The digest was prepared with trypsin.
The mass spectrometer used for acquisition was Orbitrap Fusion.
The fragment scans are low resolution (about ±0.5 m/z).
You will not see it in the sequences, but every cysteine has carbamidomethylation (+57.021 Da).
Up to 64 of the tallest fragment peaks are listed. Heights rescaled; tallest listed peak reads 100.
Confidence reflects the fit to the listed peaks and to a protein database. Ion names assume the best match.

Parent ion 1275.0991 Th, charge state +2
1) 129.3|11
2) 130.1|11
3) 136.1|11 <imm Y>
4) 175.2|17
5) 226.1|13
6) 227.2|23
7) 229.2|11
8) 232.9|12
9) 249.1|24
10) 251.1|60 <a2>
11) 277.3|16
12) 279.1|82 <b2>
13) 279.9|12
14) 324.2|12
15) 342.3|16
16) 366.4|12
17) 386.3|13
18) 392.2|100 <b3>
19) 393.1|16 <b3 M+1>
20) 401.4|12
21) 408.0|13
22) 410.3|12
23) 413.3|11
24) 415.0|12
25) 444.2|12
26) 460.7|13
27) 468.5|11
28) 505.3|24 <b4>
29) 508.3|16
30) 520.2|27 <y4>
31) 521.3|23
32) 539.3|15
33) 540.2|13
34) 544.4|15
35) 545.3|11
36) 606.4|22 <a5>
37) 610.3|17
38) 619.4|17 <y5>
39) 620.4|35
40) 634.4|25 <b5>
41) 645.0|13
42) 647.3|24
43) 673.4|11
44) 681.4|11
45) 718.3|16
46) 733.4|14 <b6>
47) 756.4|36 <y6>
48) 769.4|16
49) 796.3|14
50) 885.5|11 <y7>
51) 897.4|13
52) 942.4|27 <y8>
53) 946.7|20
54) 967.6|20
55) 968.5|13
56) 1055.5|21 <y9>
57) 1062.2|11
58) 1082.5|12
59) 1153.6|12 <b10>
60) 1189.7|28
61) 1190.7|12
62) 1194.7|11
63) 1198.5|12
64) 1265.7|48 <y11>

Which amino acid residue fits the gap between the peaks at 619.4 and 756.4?
For a gap of 137.0, the match is histidine (H), with residue mass 137.1.

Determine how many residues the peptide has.
The peptide is 22 residues long.

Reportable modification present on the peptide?
No modification to report.

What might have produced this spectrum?
DYIIEVMDSSMPLIGEHVEEDK
Chance of being right: 0.99

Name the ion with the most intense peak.
m/z 392.2 is due to b3, that is, the first 3 residues (DYI), charge 1+.

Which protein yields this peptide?
Synapsin-3 (Syn3, O70441), residues 360 to 381.

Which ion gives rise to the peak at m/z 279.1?
It is b2 at m/z 279.1: the first 2 residues (DY), charge 1+.